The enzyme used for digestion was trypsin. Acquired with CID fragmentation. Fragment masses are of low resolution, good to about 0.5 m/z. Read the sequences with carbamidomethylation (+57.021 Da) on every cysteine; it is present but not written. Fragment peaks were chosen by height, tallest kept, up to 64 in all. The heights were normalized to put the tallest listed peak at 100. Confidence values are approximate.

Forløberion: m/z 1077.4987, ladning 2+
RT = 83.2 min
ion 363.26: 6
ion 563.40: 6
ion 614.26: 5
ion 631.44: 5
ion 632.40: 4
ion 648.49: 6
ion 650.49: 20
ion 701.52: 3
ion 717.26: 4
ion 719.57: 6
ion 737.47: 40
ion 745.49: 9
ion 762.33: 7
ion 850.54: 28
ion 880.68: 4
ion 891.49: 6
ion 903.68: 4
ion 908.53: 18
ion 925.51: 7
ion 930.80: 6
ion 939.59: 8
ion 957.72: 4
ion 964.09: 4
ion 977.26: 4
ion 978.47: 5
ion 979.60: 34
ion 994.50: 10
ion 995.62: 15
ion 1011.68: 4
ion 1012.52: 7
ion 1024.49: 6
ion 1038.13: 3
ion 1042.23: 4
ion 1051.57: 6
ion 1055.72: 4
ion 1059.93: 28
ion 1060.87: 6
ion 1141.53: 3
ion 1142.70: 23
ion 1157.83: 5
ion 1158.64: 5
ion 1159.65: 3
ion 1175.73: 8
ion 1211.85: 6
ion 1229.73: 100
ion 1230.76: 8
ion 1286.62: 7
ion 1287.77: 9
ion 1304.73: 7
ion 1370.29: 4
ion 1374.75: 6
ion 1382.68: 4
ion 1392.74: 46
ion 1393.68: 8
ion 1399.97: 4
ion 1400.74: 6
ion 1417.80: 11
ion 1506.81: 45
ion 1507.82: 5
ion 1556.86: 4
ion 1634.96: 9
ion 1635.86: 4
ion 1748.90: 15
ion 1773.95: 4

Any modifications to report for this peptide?
No, nothing to report.

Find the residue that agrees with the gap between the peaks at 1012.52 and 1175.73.
Gap: 163.21 | Match: tyrosine (Y) | Residue mass: 163.06

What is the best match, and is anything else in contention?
{"YLENQNYSYELSSSLSEK": "99%"}

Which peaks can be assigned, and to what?
363.26 [y3]; 563.40 [y5]; 650.49 [y6]; 737.47 [y7]; 850.54 [y8]; 979.60 [y9]; 1142.70 [y10]; 1229.73 [y11]; 1392.74 [y12]; 1506.81 [y13]; 1634.96 [y14]; 1748.90 [y15]; 939.59 [y16^2]; 648.49 [b5]; 762.33 [b6]; 925.51 [b7]; 1012.52 [b8]; 1175.73 [b9]; 1304.73 [b10]; 1417.80 [b11]; 1374.75 [y12-H2O]; 631.44 [b5-NH3]; 745.49 [b6-NH3]; 908.53 [b7-NH3]; 994.50 [b8-H2O]; 995.62 [b8-NH3]; 1286.62 [b10-H2O]; 1287.77 [b10-NH3]; 1400.74 [b11-NH3]; 1773.95 [b15-H2O]; 1230.76 [y11 iso1]; 1393.68 [y12 iso1]; 1507.82 [y13 iso1]; 1635.86 [y14 iso1]

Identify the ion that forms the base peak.
m/z 1229.73 represents y11, namely the last 11 residues (SYELSSSLSEK), charge 1+.